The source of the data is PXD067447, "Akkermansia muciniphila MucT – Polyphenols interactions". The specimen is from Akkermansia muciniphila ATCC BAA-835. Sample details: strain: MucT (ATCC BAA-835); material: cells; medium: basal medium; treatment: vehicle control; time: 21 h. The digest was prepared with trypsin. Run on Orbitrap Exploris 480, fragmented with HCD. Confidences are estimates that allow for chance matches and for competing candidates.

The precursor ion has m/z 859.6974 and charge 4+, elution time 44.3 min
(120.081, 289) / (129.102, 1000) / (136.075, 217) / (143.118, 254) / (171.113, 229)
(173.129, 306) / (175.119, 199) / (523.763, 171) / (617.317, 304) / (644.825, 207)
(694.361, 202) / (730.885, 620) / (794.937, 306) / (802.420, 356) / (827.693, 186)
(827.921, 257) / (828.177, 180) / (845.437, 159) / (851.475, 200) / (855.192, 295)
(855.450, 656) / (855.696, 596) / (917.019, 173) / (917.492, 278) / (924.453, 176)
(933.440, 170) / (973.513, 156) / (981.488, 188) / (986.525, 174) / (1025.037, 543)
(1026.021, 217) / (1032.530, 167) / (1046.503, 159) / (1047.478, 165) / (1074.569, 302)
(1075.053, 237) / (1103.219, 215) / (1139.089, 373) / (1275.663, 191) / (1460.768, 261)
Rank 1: KPDYDADKLIEVSEMLKPVYEGLGKFASHR
Posterior probability: 90%
Other possibilities: n/a
Mods: none; Bond coverage: 13 of 29; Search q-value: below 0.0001; Organism: Akkermansia muciniphila; Neutral mass: 3434.760 Da
Peak annotations:
175.119: y1
617.317: y5
802.420: y7
1460.768: y13
730.885: y13(2+)
794.937: y14(2+)
851.475: y15(2+)
1025.037: y18(2+)
1074.569: y19(2+)
1139.089: y20(2+)
1032.530: y27(3+)
1103.219: y29(3+)
933.440: b8
1046.503: b9
523.763: b9(2+)
644.825: b11(2+)
694.361: b12(2+)
924.453: b16(2+)
855.192: prec-18(4+)
855.450: prec-17(4+)
143.118: GL-28 internal
171.113: GL internal
120.081: F immonium
136.075: Y immonium
855.696: prec-17(4+) 13C